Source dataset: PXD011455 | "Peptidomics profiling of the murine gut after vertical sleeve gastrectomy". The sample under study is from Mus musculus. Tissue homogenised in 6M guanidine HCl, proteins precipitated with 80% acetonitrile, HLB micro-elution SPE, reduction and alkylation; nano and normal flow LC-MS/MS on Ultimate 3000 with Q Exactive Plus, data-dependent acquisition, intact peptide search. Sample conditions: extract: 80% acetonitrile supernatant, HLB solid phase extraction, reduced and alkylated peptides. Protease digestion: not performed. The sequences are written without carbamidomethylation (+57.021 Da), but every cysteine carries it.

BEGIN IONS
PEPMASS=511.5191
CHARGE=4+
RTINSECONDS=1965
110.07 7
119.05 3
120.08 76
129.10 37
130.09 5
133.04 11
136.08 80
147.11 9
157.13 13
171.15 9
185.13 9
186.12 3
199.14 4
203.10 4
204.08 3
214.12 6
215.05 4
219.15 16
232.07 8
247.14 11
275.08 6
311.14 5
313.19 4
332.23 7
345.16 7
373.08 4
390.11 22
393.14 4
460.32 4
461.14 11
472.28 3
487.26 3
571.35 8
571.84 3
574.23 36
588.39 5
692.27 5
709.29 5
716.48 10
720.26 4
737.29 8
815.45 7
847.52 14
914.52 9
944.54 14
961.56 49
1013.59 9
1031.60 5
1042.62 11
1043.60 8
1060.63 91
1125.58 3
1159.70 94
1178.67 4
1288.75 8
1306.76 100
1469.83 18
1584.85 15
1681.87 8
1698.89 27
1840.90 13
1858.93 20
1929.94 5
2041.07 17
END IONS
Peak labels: {"imm(F)": 120.08, "y1-H2O": 129.10, "y1-NH3": 130.09, "imm(C(cam))": 133.04, "imm(Y)": 136.08, "y1": 147.11, "a2": 157.13, "VV-CO internal": 171.15, "b2": 185.13, "KG internal": 186.12, "VV internal": 199.14, "AC-CO internal": 204.08, "VN internal": 214.12, "FV-CO internal": 219.15, "AC internal": 232.07, "FV internal": 247.14, "CN internal": 275.08, "YF internal": 311.14, "VVN internal": 313.19, "y3": 332.23, "b3": 345.16, "CND internal": 390.11, "NDY internal": 393.14, "y4": 460.32, "ACND internal": 461.14, "y5-NH3": 571.35, "y10-NH3++": 571.84, "b5": 574.23, "y5": 588.39, "a6": 709.29, "y6": 716.48, "b6-NH3": 720.26, "b6": 737.29, "y7": 847.52, "y8-NH3": 944.54, "y8": 961.56, "y9-NH3": 1043.60, "y9": 1060.63, "y10": 1159.70, "y11": 1306.76, "y12": 1469.83, "y13": 1584.85, "y14-NH3": 1681.87, "y14": 1698.89, "y15-H2O": 1840.90, "y15": 1858.93}
Likeliest peptide: IACNDYFVVNMKQKGKK
Confidence: 0.99
Not ruled out: nothing close
Mass error: +1.5 ppm | Matched intensity: 89% | Species: Mus musculus | Residues whose order the peaks leave open: I1-A2, G15-K16